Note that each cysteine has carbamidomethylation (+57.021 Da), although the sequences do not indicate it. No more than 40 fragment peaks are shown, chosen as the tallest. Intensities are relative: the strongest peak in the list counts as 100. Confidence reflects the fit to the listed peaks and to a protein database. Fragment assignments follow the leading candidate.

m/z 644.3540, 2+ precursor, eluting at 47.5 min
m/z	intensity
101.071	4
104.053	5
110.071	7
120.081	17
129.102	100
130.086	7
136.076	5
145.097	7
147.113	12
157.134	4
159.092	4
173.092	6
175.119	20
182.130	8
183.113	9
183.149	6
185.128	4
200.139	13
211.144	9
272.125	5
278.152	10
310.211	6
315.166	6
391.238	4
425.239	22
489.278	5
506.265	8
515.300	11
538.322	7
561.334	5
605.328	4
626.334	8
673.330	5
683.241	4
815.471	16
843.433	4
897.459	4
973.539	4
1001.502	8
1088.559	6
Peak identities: 104.053 is imm M, 129.102 is y1-H2O, 130.086 is y1-NH3, 147.113 is y1, 182.130 is b2-H2O, 183.113 is b2-NH3, 200.139 is b2, 278.152 is y2, 310.211 is internal PLV, 315.166 is b3, 391.238 is y3, 425.239 is internal PLVD, 506.265 is y4, 538.322 is internal PLVDI, 605.328 is y5, 815.471 is y7, 897.459 is b9, 973.539 is y9, 1088.559 is y10
Rank 1: AKDGTPLVDIMK
Assignment confidence: 0.99
Modifications: none
Elemental formula: C56H98N14O18S
Calculated mass: 1286.6904 Da
Precursor error: +2.3 ppm
Matched intensity: 63%
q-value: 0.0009

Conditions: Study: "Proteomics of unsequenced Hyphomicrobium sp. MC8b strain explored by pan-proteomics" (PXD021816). Species sampled: Hyphomicrobium sp. MC8b. Sample details: strain: MC8b; material: cells; medium: mineral minimal medium; time: exponential phase; genome: PRJEB40967. The digestion used trypsin. The spectra were recorded on Q Exactive HF.